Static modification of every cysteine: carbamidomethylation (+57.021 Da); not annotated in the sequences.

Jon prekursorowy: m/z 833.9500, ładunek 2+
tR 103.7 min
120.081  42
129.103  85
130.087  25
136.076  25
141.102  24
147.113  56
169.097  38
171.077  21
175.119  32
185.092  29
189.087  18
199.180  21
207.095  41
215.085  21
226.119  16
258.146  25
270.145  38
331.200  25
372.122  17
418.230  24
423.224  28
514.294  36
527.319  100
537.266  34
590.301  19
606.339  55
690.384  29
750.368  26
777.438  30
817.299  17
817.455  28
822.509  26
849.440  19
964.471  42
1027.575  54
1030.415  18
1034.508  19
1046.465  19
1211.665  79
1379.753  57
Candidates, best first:
1. STVPAPSPLSAAAVSPSK | good
Modified residues: none
Formula: C73H123N19O25
Precursor error: -5.0 ppm
Explained intensity: 53%
Backbone bonds with an ion: 7 of 17
Species: Homo sapiens
Precursor neutral mass: 1665.885 Da
Order not shown by the fragments: S1-T2, P4-A5, P6-S7, P8-V14, P16-S17
Explained peaks: 129.103 y1-H2O, 1211.665 y13, 1379.753 y15, 147.113 y1, 606.339 y13^2, 1027.575 y11, 270.145 b3-H2O, 169.097 internal PA, 514.294 y11^2, 185.092 internal PS, 690.384 y15^2, 258.146 internal AVS, 331.200 y3, 130.087 y1-NH3, 418.230 y4, 141.102 internal PA-CO, 171.077 b2-H2O, 189.087 b2

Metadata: Organism: Homo sapiens. Fragmented by HCD.